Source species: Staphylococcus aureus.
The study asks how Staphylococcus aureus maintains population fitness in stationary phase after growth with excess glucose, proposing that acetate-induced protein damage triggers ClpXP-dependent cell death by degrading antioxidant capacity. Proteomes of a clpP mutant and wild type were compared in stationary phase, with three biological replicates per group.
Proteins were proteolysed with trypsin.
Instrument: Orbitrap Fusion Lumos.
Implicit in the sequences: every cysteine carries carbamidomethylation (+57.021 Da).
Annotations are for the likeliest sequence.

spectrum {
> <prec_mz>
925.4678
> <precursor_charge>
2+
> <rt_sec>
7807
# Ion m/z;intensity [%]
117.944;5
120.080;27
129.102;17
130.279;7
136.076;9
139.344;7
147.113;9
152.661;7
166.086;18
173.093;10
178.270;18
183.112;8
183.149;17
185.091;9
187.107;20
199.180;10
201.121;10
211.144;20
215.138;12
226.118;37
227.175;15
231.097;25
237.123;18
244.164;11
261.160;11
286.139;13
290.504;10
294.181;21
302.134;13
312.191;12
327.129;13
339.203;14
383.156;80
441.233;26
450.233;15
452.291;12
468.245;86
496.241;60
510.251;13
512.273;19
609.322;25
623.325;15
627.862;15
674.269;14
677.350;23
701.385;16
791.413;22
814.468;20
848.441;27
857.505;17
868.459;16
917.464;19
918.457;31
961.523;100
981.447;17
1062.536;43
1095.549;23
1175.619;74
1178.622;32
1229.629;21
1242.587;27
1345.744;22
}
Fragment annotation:
| m/z | ion |
|---|---|
| 147.113 | y1 +K |
| 981.447 | y9 |
| 383.156 | b4 |
| 496.241 | b5 +I |
| 609.322 | b6 +I |
| 129.102 | y1-H2O |
| 183.112 | a2 |
| 468.245 | a5 |
| 120.080 | Imm-F |
Putative peptide: [Gln->pyro-Glu]-QVDGIIFLGGTITEEM[Oxidation]K
Estimated probability: 90%
Elemental formula: C82H132N18O28S
Share of listed intensity explained: 24%
Cleavages seen: 5 of 16
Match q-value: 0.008
Protein match: Catabolite control protein A (ccpA, P67655)
Position in protein: 116-132